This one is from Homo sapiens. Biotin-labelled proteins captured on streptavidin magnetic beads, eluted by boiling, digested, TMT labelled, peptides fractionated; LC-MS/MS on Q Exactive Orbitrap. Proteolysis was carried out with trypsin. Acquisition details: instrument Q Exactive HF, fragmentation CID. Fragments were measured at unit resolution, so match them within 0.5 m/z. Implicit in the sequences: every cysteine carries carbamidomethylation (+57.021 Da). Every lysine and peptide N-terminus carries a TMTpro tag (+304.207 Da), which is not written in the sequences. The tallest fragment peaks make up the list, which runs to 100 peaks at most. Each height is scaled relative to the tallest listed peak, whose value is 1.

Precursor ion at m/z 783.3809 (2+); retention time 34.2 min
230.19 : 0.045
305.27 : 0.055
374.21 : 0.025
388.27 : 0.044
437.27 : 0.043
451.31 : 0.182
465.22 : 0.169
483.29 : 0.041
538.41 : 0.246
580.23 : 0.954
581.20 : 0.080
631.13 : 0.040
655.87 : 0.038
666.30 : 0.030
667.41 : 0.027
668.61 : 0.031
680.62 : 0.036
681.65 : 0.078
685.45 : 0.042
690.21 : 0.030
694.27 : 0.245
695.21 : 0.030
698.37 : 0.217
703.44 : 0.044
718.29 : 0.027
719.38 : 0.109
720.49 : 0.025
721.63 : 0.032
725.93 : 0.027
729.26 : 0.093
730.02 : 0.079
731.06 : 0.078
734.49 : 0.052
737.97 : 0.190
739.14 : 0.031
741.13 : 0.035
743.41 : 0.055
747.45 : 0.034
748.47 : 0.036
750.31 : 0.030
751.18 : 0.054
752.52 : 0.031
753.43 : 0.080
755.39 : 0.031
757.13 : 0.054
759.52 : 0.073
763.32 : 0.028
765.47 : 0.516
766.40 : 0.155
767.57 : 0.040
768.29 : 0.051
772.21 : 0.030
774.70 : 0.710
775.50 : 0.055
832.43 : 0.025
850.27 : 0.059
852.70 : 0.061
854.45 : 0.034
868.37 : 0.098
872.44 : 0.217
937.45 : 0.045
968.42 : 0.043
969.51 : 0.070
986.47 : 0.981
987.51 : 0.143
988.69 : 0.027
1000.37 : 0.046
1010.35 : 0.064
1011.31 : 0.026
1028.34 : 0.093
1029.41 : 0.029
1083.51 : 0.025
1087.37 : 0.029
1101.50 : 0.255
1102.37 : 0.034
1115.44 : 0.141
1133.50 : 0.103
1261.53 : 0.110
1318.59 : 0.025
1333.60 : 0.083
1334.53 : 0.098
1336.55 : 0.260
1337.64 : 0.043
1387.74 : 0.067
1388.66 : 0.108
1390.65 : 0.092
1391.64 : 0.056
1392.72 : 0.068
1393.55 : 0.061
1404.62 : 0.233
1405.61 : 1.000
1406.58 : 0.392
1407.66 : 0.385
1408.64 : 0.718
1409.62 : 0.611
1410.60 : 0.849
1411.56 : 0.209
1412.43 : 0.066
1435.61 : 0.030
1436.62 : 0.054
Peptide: CDNSSCSK - 99%
Elemental formula: C49[13C]14H106N14[15N]4O23S2; Error: +0.1 ppm; From protein: Ubiquitin carboxyl-terminal hydrolase 54 (USP54, Q70EL1); Position in protein: 1004-1011; Species: Homo sapiens; Stretches of unproven order: none
Peak identities: a1 at 437.27 | y1 at 451.31 | b1 at 465.22 | y2 at 538.41 | b2 at 580.23 | b2 isotope at 581.20 | a3 at 666.30 | b3 at 694.27 | b3 isotope at 695.21 | y3 at 698.37 | b4-H2O at 763.32 | prec-H2O++ at 774.70 | b5-H2O at 850.27 | y5-H2O at 854.45 | b5 at 868.37 | y5 at 872.44 | y6-H2O at 968.42 | y6-NH3 at 969.51 | y6 at 986.47 | y6 isotope at 987.51 | a6 at 1000.37 | b6-H2O at 1010.35 | b6 at 1028.34 | b6 isotope at 1029.41 | y7-H2O at 1083.51 | y7 at 1101.50 | y7 isotope at 1102.37 | b7 at 1115.44